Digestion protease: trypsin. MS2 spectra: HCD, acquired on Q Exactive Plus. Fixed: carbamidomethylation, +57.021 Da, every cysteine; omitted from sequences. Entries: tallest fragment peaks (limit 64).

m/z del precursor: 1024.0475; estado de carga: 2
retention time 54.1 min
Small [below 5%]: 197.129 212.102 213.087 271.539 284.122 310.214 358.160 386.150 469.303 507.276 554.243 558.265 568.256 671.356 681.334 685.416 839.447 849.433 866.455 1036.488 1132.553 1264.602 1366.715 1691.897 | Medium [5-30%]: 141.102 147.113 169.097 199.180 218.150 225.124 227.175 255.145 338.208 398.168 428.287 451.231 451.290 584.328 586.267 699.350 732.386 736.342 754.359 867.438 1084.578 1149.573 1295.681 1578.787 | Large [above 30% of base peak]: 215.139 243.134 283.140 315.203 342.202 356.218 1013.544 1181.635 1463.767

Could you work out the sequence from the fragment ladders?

Since the precursor at m/z 1024.0475 has charge 2+, its neutral mass is 2046.080 Da.

y ladder, read from the C-terminal end, beginning with water plus a proton (19.018):
y1 147.113: +128.095 = K
y2 218.150: +71.037 = A
y3 315.203: +97.053 = P
y4 428.287: +113.084 = L/I
y(n) 1013.544: +585.257 = an open gap
y(n) 1084.578: +71.034 = A
y(n) 1181.635: +97.057 = P
y(n) 1295.681: +114.046 = N
y(n) 1366.715: +71.034 = A
y(n) 1463.767: +97.052 = P
y(n) 1578.787: +115.020 = D
MH+ exceeds the last y ion by 468.30, corresponding to an open gap

From the N-terminus, the b series, with one proton (1.007) as its origin:
b2 243.134: +242.127 = tentatively E + L/I, or K + N, order unknown
b3 356.218: +113.084 = L/I
b4 469.303: +113.085 = L/I
b5 584.328: +115.025 = D
b(n) 866.455: +282.127 = an open gap

These singly charged ions give only part of the sequence: <242.127>LLDPANPA<585.257>LPAK. L = Leu or Ile.

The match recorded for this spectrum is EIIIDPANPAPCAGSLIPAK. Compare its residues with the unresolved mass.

EI weighs 242.127, for the gap of 242.127.
PC(cam)AGSL weighs 585.258, for the gap of 585.257.
The peptide's calculated mass is 2046.082 Da.

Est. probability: 99%
What each peak is:
* 141.102 = internal PA-28
* 147.113 = y(1)
* 169.097 = internal PA
* 199.180 = internal II-28
* 212.102 = internal NP
* 213.087 = internal DP
* 215.139 = a(2)
* 218.150 = y(2)
* 225.124 = b(2)-18
* 227.175 = internal II
* 243.134 = b(2)
* 283.140 = internal PAN
* 284.122 = internal DPA
* 315.203 = y(3)
* 338.208 = b(3)-18
* 342.202 = internal IID
* 356.218 = b(3)
* 386.150 = internal PCAG
* 398.168 = internal DPAN
* 428.287 = y(4)
* 451.231 = internal PANPA
* 451.290 = b(4)-18
* 469.303 = b(4)
* 507.276 = y(10)(2+)
* 554.243 = internal PAPCAG
* 584.328 = b(5)
* 586.267 = internal PCAGSL
* 732.386 = y(15)(2+)
* 849.433 = b(8)-17
* 866.455 = b(8)
* 1013.544 = y(10)
* 1084.578 = y(11)
* 1181.635 = y(12)
* 1295.681 = y(13)
* 1366.715 = y(14)
* 1463.767 = y(15)
* 1578.787 = y(16)